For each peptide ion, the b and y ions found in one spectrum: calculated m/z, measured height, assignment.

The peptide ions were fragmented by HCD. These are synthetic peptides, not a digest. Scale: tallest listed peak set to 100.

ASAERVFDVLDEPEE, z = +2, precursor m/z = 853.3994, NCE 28
159.076	1	b2
277.103	5	y2
359.156	1	b4
374.156	100	y3
438.714	1	b8++
488.248	3	b9++
503.198	4	y4
515.257	2	b5
544.790	1	b10++
602.304	3	b11++
614.326	3	b6
618.225	1	y5
666.825	1	b12++
715.352	1	b13++
731.309	3	y6
761.394	5	b7
779.873	1	b14++
830.378	1	y7
876.421	12	b8
945.405	1	y8
975.489	15	b9
1088.573	13	b10
1203.600	16	b11
1332.643	52	b12
1347.643	1	y11
1558.738	1	b14

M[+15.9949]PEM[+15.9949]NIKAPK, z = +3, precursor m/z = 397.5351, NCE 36
147.113	38	y1
244.166	100	y2
245.095	4	b2
315.203	45	y3
335.716	4	y6++
374.138	10	b3
409.234	7	y7++
443.298	24	y4
521.173	1	b4
522.281	2	y9++
556.382	6	y5
670.425	5	y6

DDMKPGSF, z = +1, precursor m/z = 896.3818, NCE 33
166.086	7	y1
231.061	24	b2
253.118	18	y2
310.140	7	y3
362.102	9	b3
407.193	100	y4
490.197	3	b4
535.287	19	y5
587.249	10	b5
644.271	3	b6
666.328	12	y6
731.303	3	b7
781.355	3	y7

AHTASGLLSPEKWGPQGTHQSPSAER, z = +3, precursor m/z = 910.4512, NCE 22
209.103	3	b2
310.151	2	b3
381.188	1	b4
468.220	1	b5
638.326	1	b7
647.810	1	y12++
751.410	2	b8
833.408	1	y15++
838.442	1	b9
911.433	100	y8
946.456	3	y17++
978.490	1	b19++
989.972	4	y18++
1046.514	1	y19++
1086.035	1	b21++
1131.567	1	y21++
1175.083	1	y22++
1210.601	2	y23++
1261.125	4	y24++

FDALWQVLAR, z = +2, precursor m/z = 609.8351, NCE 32
175.119	8	y1
246.156	10	y2
263.103	63	b2
293.687	1	y5++
334.140	70	b3
359.240	13	y3
386.727	4	y6++
443.269	1	y7++
447.224	5	b4
458.309	20	y4
586.367	49	y5
633.303	3	b5
761.362	1	b6
772.446	100	y6
860.430	1	b7
885.531	22	y7
956.568	23	y8
1071.595	11	y9